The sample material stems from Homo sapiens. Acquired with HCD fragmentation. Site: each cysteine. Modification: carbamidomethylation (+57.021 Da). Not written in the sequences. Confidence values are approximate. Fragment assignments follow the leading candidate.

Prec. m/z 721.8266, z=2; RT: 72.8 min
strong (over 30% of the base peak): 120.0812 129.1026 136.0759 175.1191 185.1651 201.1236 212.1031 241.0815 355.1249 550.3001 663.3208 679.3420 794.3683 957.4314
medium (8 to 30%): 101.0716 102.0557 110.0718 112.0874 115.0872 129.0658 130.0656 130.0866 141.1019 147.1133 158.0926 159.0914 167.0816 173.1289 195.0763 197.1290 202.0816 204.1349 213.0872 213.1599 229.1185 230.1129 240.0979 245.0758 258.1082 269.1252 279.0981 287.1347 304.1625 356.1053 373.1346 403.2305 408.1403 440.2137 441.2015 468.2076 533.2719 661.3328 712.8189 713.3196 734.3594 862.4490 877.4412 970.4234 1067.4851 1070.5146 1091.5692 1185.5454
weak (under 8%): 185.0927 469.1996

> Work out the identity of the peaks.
[(175.1191, "y1"), (304.1625, "y2"), (403.2305, "y3"), (550.3001, "y4"), (679.3420, "y5"), (794.3683, "y6"), (957.4314, "y7"), (1070.5146, "y8"), (1185.5454, "y9"), (258.1082, "b2"), (373.1346, "b3"), (158.0926, "y1-NH3"), (287.1347, "y2-NH3"), (533.2719, "y4-NH3"), (661.3328, "y5-H2O"), (240.0979, "b2-H2O"), (241.0815, "b2-NH3"), (355.1249, "b3-H2O"), (356.1053, "b3-NH3"), (468.2076, "b4-H2O"), (101.0716, "a1"), (230.1129, "a2"), (712.8189, "precursor-H2O^2"), (713.3196, "precursor-NH3^2"), (201.1236, "internal-DI-CO"), (229.1185, "internal-DI"), (245.0758, "internal-ED"), (279.0981, "internal-YD"), (408.1403, "internal-YDE"), (102.0557, "immonium E"), (112.0874, "immonium R-NH3"), (120.0812, "immonium F"), (136.0759, "immonium Y")]

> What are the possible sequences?
#1 QEDIYDEFVER - 99%

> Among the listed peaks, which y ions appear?
y1, y2, y3, y4, y5, y6, y7, y8 and y9.